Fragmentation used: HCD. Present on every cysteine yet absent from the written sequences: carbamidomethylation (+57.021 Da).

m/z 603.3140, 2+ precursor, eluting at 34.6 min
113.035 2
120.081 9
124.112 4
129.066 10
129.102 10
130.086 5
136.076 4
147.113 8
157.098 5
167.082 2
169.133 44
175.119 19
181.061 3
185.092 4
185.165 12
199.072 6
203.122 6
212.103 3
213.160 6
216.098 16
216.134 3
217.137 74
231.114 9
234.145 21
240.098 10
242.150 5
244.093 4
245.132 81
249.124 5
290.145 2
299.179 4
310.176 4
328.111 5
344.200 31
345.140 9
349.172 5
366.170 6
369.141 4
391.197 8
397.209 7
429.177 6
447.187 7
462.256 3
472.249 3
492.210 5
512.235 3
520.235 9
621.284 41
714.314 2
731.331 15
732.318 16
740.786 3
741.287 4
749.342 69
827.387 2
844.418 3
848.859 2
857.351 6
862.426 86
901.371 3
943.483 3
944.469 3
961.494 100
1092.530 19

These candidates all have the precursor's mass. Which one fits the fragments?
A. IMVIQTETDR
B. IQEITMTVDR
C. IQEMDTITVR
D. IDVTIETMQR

Option A: IMVIQTETDR.

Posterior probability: 99%
Ion assignments:
175.119 y1
185.165 internal VI-CO
203.122 internal MV-CO
213.160 internal VI
217.137 a2
231.114 internal MV
242.150 internal IQ
245.132 b2
290.145 y2
344.200 b3
366.170 y6-H2O^2+
391.197 y3
472.249 y8-H2O^2+
520.235 y4
621.284 y5
731.331 y6-H2O
732.318 y6-NH3
749.342 y6
844.418 y7-H2O
862.426 y7
943.483 y8-H2O
944.469 y8-NH3
961.494 y8
1092.530 y9